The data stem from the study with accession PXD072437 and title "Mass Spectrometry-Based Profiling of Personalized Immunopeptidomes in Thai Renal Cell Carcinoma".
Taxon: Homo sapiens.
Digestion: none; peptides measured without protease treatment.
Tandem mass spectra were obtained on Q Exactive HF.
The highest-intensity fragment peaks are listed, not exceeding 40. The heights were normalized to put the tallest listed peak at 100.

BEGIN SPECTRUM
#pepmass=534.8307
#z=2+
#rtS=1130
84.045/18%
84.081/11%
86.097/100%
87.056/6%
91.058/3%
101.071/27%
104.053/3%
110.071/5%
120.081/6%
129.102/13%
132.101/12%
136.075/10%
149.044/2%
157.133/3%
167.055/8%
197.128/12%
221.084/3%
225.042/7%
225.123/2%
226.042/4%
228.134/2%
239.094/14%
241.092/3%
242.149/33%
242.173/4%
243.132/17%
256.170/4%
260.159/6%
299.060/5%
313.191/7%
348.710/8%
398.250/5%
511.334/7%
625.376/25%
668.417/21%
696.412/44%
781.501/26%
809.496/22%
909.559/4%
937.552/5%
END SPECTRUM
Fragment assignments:
84.045,Q-NH3 immonium
86.097,L/I immonium
87.056,N immonium
101.071,Q immonium
132.101,y1
228.134,internal IN
242.149,y2-H2O
243.132,y2-NH3
256.170,b4++
260.159,y2
313.191,b5++
348.710,b6++
398.250,b3
511.334,b4
625.376,b5
668.417,a6
696.412,b6
781.501,a7
809.496,b7
909.559,a8
937.552,b8
Putative peptide: RQLINALQI
Reliability: 0.99
Modified residues: none; Formula: C47H85N15O13; Monoisotopic mass: 1067.6451 Da; Backbone bonds with an ion: 6 of 8; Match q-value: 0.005; Species: Homo sapiens; Measured neutral mass: 1067.647 Da